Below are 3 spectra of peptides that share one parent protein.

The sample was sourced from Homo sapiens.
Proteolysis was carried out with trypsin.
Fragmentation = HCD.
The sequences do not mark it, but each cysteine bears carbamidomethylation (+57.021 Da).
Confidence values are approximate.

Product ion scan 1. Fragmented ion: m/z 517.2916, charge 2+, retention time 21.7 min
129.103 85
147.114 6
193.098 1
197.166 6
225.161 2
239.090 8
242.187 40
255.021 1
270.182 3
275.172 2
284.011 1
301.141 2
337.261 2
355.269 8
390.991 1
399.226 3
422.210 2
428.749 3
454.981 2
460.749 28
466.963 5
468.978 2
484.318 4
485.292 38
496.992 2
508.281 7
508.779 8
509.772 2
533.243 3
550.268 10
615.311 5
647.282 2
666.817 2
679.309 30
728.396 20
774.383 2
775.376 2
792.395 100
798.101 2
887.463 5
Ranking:
  LKIEQM[+15.9949]QK	secure
Interpreted peaks: 129.103 (y1-H2O) | 147.114 (y1) | 225.161 (b2-NH3) | 242.187 (b2) | 275.172 (y2) | 337.261 (b3-H2O) | 355.269 (b3) | 422.210 (y3) | 428.749 (y7-CH4SO^2) | 460.749 (y7^2) | 484.318 (b4) | 485.292 (parent-CH4SO^2) | 508.281 (parent-H2O^2) | 508.779 (parent-NH3^2) | 533.243 (y4-NH3) | 550.268 (y4) | 615.311 (y5-CH4SO) | 679.309 (y5) | 728.396 (y6-CH4SO) | 774.383 (y6-H2O) | 775.376 (y6-NH3) | 792.395 (y6) | 887.463 (b7)

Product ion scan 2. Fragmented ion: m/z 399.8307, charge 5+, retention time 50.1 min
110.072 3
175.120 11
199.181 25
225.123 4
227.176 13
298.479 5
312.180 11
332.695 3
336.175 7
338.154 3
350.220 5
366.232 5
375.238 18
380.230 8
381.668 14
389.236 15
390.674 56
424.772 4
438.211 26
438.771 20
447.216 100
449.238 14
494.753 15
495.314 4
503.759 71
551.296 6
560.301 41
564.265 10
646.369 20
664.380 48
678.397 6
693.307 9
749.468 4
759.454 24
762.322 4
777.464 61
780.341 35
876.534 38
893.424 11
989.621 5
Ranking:
  VLHVGGTIVLLLSEDHHR	secure
Interpreted peaks: 110.072 (immonium H) | 175.120 (y1) | 199.181 (int(LL-CO)) | 225.123 (y3^2) | 227.176 (int(LL)) | 298.479 (y7^3) | 312.180 (y2) | 332.695 (b7^2) | 336.175 (y8^3) | 338.154 (y5-H2O^2) | 350.220 (b3) | 380.230 (b8-H2O^2) | 381.668 (y6-H2O^2) | 389.236 (b8^2) | 390.674 (y6^2) | 438.211 (y7-H2O^2) | 438.771 (b9^2) | 447.216 (y7^2) | 449.238 (y3) | 494.753 (y8-H2O^2) | 495.314 (b10^2) | 503.759 (y8^2) | 551.296 (y9-H2O^2) | 560.301 (y9^2) | 564.265 (y4) | 646.369 (b7-H2O) | 664.380 (b7) | 693.307 (y5) | 749.468 (a8) | 759.454 (b8-H2O) | 777.464 (b8) | 780.341 (y6) | 876.534 (b9) | 893.424 (y7) | 989.621 (b10)

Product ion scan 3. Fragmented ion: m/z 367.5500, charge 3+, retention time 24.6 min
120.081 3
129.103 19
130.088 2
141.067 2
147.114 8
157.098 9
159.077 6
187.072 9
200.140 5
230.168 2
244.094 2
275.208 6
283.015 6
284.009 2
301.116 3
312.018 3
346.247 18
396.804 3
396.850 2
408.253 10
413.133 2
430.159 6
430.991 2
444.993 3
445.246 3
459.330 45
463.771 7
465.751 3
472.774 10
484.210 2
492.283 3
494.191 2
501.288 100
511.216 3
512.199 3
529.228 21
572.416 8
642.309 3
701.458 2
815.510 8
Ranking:
  VGENEIIAKK	secure
Interpreted peaks: 129.103 (a2) | 130.088 (y1-NH3) | 147.114 (y1) | 157.098 (b2) | 159.077 (int(GE-CO)) | 187.072 (int(GE)) | 200.140 (int(AK)) | 230.168 (y4^2) | 244.094 (int(EN)) | 275.208 (y2) | 301.116 (int(GEN)) | 346.247 (y3) | 408.253 (y7^2) | 430.159 (int(GENE)) | 459.330 (y4) | 463.771 (y8-H2O^2) | 472.774 (y8^2) | 492.283 (y9-H2O^2) | 501.288 (y9^2) | 511.216 (b5-H2O) | 512.199 (b5-NH3) | 529.228 (b5) | 572.416 (y5) | 642.309 (b6) | 701.458 (y6) | 815.510 (y7)

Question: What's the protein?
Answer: U6 snRNA (guanine-N(2))-methyltransferase THUMPD2 (THUMPD2, Q9BTF0).

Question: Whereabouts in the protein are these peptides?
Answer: VGENEIIAKK (137-146), LKIEQMQK (147-154), VLHVGGTIVLLLSEDHHR (397-414).

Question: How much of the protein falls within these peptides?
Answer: In residues: 36 of 503, or 7%.